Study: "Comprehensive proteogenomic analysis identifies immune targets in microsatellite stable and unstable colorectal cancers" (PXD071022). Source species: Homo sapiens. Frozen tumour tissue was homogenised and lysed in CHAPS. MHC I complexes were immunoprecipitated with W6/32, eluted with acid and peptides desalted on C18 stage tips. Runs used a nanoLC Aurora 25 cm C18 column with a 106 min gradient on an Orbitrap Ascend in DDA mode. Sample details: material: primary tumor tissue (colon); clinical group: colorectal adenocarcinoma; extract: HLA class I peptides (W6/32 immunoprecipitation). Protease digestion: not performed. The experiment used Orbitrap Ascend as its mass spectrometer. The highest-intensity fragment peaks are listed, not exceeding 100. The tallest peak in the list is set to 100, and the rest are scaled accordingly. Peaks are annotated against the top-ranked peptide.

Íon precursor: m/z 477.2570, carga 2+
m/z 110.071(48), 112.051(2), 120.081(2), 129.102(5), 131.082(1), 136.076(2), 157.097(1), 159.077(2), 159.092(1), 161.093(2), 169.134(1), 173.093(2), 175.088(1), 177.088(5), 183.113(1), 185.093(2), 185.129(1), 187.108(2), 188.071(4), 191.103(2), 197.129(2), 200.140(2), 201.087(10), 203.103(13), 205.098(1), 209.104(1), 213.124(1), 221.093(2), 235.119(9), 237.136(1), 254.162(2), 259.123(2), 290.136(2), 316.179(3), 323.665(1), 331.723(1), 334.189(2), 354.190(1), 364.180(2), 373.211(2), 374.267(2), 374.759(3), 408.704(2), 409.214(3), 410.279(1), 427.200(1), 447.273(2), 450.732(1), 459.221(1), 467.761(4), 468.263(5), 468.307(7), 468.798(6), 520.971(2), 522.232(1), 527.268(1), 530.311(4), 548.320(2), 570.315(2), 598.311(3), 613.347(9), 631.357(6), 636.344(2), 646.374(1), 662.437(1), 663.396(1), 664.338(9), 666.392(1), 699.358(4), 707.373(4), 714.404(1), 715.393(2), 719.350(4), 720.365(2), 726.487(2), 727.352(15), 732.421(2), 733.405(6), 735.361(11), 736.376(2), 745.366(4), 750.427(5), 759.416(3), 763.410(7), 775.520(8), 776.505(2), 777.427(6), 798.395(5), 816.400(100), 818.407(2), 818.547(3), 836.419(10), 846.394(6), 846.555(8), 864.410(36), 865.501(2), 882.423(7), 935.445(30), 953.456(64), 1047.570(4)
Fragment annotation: y2+ +SA = 177.09 | b2+ +HP = 235.12 | b3+ +V = 334.19 | b4+ +I = 447.27 | b5+ +T = 548.32 | b7+ +TQ = 777.43 | y2-H2O+ = 159.08 | b3-H2O+ = 316.18 | b5-H2O+ = 530.31 | b6-H2O+ = 631.36 | b7-H2O+ = 759.42 | imm. H = 110.07
Best candidate: HPVITTQSA [98%]
Formula: C41H68N12O14 | Calculated mass: 952.4978 Da | Error: +1.7 ppm | Bonds covered: 5 of 8 | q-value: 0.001 | From protein: Protein sidekick-1 (SDK1, Q7Z5N4) | Protein's organism: Homo sapiens | Precursor neutral mass: 952.499 Da | Residues whose order the peaks leave open: H1-P2, T6-Q7, S8-A9